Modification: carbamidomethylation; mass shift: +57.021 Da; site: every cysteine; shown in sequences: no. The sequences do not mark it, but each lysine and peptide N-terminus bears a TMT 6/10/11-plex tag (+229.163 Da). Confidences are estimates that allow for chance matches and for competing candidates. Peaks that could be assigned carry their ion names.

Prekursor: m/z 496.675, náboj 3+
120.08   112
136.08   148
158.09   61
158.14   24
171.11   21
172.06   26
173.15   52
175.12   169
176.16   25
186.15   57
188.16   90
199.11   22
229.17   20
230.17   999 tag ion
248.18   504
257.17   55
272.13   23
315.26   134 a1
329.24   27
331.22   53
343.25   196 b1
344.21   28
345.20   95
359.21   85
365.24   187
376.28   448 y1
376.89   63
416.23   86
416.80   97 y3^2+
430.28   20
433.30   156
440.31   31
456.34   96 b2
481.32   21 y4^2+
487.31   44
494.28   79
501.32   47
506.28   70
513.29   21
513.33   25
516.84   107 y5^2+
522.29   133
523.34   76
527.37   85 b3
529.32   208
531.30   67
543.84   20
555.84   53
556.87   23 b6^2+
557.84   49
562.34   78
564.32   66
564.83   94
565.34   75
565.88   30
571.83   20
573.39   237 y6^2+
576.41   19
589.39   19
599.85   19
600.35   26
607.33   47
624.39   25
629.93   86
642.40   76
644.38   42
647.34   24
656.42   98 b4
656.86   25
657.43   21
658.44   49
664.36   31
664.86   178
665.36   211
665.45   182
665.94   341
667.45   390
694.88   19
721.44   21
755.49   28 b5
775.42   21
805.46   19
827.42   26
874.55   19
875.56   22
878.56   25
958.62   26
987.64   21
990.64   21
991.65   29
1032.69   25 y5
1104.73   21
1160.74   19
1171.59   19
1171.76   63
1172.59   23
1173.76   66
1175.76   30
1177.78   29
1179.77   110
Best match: LIAEVKK (70%); LLADLKK (25%)
The evidence is split between these peptides.
Observed mass: 1487.003 Da

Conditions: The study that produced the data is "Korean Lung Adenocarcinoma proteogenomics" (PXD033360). Species of origin: Homo sapiens. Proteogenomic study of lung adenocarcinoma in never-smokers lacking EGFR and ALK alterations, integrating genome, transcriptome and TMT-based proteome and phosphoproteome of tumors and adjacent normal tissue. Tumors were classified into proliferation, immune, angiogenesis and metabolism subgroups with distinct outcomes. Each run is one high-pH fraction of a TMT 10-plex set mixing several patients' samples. Experimental condition: material: lung tissue; clinical group: never-smoker lung adenocarcinoma without EGFR or ALK alteration; extract: tryptic peptides, high-pH reversed-phase fraction, global proteome; fraction: 23. The enzyme used for digestion was trypsin. The mass spectrometer used was Q Exactive, with HCD as the fragmentation method.